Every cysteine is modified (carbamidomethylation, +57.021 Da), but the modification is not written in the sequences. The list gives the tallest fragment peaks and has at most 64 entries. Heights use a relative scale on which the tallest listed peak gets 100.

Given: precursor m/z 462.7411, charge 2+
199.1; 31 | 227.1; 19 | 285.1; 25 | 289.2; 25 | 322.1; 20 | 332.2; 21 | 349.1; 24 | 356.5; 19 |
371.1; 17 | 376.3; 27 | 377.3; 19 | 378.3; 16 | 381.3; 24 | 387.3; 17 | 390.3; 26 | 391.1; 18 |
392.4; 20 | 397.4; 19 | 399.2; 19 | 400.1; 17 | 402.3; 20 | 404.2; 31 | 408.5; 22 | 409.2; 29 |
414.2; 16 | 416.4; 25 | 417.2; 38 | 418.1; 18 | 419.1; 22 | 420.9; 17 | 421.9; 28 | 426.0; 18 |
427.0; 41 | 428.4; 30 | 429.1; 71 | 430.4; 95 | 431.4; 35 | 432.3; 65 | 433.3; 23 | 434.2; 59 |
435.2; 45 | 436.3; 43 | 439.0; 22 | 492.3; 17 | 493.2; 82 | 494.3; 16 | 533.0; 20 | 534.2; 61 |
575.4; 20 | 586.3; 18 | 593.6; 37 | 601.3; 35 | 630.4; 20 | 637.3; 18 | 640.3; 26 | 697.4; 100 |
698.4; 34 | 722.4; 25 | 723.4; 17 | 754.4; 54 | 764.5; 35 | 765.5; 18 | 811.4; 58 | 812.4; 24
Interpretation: IGGGFGFNR (good, 90%)
Modified residues: none
Elemental formula: C42H61N13O11
Monoisotopic mass: 923.4613 Da
Matched intensity: 30%
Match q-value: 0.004
Residues whose order the peaks leave open: N8-R9
Ion assignments: b4 285.1; y2 289.2; b5-H2O 414.2; b5 432.3; b5 iso1 433.3; y3 436.3; y4 493.2; y4 iso1 494.3; y5 640.3; y6 697.4; y6 iso1 698.4; y7 754.4; y8 811.4; y8 iso1 812.4

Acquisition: The study covers Mesomycoplasma hyopneumoniae 232 and Mycoplasma feriruminatoris. Experimental condition: strain: 232; material: cells; medium: Hayflick medium without glucose with 0.5% sodium pyruvate; time: 48 h growth. Proteins were cut into peptides with trypsin. Spectra were acquired by CID fragmentation; the instrument was LTQ Orbitrap Velos. Fragment tolerance: 0.5 m/z.